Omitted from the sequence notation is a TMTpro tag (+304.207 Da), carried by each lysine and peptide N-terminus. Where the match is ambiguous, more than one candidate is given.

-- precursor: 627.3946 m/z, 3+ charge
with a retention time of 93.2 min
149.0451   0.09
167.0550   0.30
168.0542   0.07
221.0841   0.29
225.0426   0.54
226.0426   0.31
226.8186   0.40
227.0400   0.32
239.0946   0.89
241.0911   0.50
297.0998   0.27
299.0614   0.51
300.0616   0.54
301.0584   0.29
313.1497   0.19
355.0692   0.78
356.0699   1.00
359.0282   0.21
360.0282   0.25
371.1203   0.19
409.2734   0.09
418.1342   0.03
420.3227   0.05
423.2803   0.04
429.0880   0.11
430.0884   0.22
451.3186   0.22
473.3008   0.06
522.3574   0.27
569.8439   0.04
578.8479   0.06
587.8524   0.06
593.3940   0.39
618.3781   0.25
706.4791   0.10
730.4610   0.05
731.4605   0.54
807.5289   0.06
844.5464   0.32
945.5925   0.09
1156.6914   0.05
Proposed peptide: LAELITQTLAAK
Estimated probability: 0.99
PTMs: only the fixed ones
Formula: C73[13C]14H152N16[15N]4O24
Calculated mass: 1879.1639 Da
Bond coverage: 9 of 11
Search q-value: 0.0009
Source protein: Uncharacterized protein (Bd3582, Q6MHG3)
Taxon: Bdellovibrio bacteriovorus
Observed mass: 1879.162 Da
Assigned peaks: 451.3186 (y1+) | 522.3574 (y2+) | 593.3940 (y3+) | 706.4791 (y4+) | 807.5289 (y5+) | 618.3781 (b3+) | 731.4605 (b4+) | 844.5464 (b5+) | 945.5925 (b6+) | 1156.6914 (b8-H2O+)

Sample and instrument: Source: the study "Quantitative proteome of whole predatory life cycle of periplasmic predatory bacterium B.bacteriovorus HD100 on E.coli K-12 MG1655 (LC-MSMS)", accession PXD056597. The sample derives from Bdellovibrio bacteriovorus HD100. Sample details: strain: HD100 and K-12 MG1655; material: cell pellet; genotype: wild type; medium: Ca/HEPES buffer. The protein sample was treated with trypsin for digestion. The mass spectrometer was Orbitrap Fusion Lumos.